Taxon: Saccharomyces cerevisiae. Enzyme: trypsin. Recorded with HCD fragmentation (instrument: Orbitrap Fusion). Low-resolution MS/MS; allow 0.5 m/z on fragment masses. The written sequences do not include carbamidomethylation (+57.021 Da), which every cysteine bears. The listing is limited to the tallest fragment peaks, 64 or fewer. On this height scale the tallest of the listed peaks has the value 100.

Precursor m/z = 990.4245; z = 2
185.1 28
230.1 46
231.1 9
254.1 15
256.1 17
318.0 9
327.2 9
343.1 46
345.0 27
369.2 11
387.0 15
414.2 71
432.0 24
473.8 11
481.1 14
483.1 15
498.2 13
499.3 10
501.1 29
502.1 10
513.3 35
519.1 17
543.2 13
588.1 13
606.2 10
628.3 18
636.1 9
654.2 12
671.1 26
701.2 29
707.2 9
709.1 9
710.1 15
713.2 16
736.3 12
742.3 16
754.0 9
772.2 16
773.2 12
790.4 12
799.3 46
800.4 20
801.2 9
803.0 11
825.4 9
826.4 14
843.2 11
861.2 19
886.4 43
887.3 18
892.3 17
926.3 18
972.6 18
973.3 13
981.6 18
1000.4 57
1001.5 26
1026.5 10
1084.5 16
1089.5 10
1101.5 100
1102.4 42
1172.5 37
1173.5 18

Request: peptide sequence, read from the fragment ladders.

The 2+ precursor at m/z 990.4245 corresponds to a neutral mass of 1978.834 Da.

Reading the y ions from the C-terminus, with water plus a proton (19.018) as the start:
y? 185.1: +166.1 = an unresolved gap
y? 256.1: +71.0 = A
y? 343.1: +87.0 = S
y? 414.2: +71.1 = A
y? 513.3: +99.1 = V
y? 628.3: +115.0 = D
y? 742.3: +114.0 = N
y? 799.3: +57.0 = G
y? 886.4: +87.1 = S
y? 1000.4: +114.0 = N
y? 1101.5: +101.1 = T
y? 1172.5: +71.0 = A
Whole peptide (MH+) minus the last y ion: 807.3 = an unresolved gap

b ions, from the N-terminus, starting at a proton (1.007):
b2 230.1: +229.1 = a gap that may be D + N, or K/Q + T (this step gives no order)
b3 345.0: +114.9 = D
b4 432.0: +87.0 = S
b5 519.1: +87.1 = S
b6 606.2: +87.1 = S
b7 707.2: +101.0 = T

The complement of y 1172.5 lies 101.1 from b 707.2: T

Together the steps give {229.1}DSSSTTATNSGNDVASA{166.1}, with each open stretch written as its mass.

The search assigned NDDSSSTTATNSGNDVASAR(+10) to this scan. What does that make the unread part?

Gap 229.1 -> ND (229.070)
Gap 166.1 -> R(+10) (166.109)
The whole peptide comes to 1978.834 Da, against 1978.834 measured.

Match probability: 99%
Peak annotations: 185.1 -> y1; 230.1 -> b2; 256.1 -> y2; 343.1 -> y3; 345.0 -> b3; 414.2 -> y4; 432.0 -> b4; 501.1 -> b5-18; 513.3 -> y5; 519.1 -> b5; 588.1 -> b6-18; 606.2 -> b6; 628.3 -> y6; 707.2 -> b7; 742.3 -> y7; 799.3 -> y8; 800.4 -> y8 M+1; 861.2 -> b9-18; 886.4 -> y9; 887.3 -> y9 M+1; 981.6 -> precursor-18^2; 1000.4 -> y10; 1001.5 -> y10 M+1; 1101.5 -> y11; 1102.4 -> y11 M+1; 1172.5 -> y12; 1173.5 -> y12 M+1